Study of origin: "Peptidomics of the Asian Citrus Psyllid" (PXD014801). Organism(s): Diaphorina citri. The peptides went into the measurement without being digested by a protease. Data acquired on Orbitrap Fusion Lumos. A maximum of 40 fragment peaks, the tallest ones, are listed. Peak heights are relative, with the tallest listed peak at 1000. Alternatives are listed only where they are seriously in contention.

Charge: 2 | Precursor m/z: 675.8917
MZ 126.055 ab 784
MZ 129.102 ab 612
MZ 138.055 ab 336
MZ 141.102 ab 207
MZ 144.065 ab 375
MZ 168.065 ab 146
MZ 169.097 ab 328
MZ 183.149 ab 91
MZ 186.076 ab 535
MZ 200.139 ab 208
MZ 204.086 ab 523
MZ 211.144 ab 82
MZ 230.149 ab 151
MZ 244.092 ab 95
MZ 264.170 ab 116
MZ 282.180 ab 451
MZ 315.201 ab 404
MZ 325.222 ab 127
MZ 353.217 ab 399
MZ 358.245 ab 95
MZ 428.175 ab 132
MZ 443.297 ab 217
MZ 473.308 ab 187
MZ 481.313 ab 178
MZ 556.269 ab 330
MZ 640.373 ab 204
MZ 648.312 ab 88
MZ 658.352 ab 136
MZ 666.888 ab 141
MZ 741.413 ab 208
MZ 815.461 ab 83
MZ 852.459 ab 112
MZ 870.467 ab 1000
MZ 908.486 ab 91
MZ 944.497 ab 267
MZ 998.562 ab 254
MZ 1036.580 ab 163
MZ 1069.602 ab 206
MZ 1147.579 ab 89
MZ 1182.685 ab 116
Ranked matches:
  APLAKPTNDKPAK | 0.99
Chemical formula: C60H103N17O18
Calculated monoisotopic mass: 1349.7667 Da
Mass error: +1.6 ppm
Matched intensity: 60%
Bond coverage: 7 of 12
Precursor neutral mass: 1349.769 Da
Ion assignments: 129.102 [y1-H2O]; 141.102 [a2]; 169.097 [b2]; 183.149 [int PL-CO]; 200.139 [y2-H2O]; 211.144 [int PL]; 264.170 [b3-H2O]; 282.180 [b3]; 315.201 [y3]; 325.222 [a4]; 353.217 [b4]; 428.175 [int PTND]; 443.297 [y4]; 481.313 [b5]; 556.269 [int PTNDK]; 640.373 [y12++]; 666.888 [parent-H2O++]; 852.459 [y8-H2O]; 870.467 [y8]; 908.486 [b9]; 998.562 [y9]; 1036.580 [b10]; 1069.602 [y10]; 1182.685 [y11]